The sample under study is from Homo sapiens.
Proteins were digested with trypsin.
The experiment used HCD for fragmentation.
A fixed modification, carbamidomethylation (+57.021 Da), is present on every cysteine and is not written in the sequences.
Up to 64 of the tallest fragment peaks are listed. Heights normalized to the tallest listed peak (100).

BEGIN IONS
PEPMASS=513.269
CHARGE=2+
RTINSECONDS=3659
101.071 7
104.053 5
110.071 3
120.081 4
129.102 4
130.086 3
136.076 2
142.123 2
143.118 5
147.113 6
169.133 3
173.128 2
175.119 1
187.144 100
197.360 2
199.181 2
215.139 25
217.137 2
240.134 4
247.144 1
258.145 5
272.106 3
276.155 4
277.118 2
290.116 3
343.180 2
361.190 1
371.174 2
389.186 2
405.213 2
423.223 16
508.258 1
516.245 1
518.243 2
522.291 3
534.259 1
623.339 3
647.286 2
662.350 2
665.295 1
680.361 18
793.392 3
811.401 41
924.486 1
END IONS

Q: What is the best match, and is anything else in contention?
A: TLMGTVFEK
Probability: 99%
Other possibilities: none

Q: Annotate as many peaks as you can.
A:
| m/z | ion |
|---|---|
| 187.14 | a2 |
| 811.40 | y7 |
| 215.14 | b2 |
| 680.36 | y6 |
| 423.22 | y3 |
| 147.11 | y1 |
| 258.15 | y2-H2O |
| 104.05 | immonium M |
| 276.16 | y2 |
| 120.08 | immonium F |
| 129.10 | y1-H2O |
| 522.29 | y4 |
| 793.39 | y7-H2O |
| 290.12 | int MGT |
| 623.34 | y5 |
| 130.09 | y1-NH3 |
| 272.11 | int MGT-H2O |
| 405.21 | y3-H2O |
| 662.35 | y6-H2O |
| 389.19 | int MGTV |
| 277.12 | int FE |
| 924.49 | y8 |
| 247.14 | int VF |

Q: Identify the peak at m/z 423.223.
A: It is y3 at m/z 423.223: the last 3 residues (FEK), charge 1+.

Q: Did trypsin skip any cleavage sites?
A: No, none.

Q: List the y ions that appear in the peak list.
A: y1, y2, y3, y4, y5, y6, y7 and y8.

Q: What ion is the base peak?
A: Ion a2 is the peak at m/z 187.144: the first 2 residues (TL), charge 1+, minus CO.